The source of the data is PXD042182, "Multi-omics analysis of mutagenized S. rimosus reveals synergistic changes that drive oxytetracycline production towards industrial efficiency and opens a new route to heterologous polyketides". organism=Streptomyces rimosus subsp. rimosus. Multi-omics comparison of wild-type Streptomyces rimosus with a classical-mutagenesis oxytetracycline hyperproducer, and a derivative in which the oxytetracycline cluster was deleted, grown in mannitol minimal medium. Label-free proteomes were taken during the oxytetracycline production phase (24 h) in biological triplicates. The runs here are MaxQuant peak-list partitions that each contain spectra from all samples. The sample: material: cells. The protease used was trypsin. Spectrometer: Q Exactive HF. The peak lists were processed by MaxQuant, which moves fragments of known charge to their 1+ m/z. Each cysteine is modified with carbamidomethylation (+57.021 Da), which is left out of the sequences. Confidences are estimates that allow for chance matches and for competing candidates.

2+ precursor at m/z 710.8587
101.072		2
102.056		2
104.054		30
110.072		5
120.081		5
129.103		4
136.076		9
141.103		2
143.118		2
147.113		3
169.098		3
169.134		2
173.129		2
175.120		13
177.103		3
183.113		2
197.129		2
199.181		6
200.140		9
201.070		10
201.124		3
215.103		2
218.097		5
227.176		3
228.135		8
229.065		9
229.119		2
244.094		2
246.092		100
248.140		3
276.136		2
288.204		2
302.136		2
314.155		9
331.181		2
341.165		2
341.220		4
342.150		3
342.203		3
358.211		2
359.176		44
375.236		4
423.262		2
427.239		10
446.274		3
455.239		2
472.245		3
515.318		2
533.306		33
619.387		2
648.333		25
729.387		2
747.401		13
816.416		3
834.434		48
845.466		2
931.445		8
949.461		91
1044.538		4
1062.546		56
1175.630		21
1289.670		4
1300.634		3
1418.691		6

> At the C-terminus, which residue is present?
Arginine, written R.

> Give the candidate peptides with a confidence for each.
MNLLDSVDSASLR
Assignment confidence: 99%

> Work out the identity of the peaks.
175.120 -> y1, 288.204 -> y2, 375.236 -> y3, 446.274 -> y4, 533.306 -> y5, 648.333 -> y6, 747.401 -> y7, 834.434 -> y8, 949.461 -> y9, 1062.546 -> y10, 1175.630 -> y11, 1289.670 -> y12, 246.092 -> b2, 359.176 -> b3, 358.211 -> y3-NH3, 729.387 -> y7-H2O, 816.416 -> y8-H2O, 931.445 -> y9-H2O, 1044.538 -> y10-H2O, 229.065 -> b2-NH3, 341.165 -> b3-H2O, 342.150 -> b3-NH3, 218.097 -> a2, 331.181 -> a3, 173.129 -> SL-CO internal, 183.113 -> SL-H2O internal, 199.181 -> LL-CO internal, 200.140 -> NL-CO internal, 201.124 -> SL internal, 215.103 -> VD internal, 227.176 -> LL internal, 228.135 -> NL internal, 229.119 -> LD internal, 302.136 -> DSV internal, 341.220 -> NLL internal, 342.203 -> LLD internal, 104.054 -> immonium M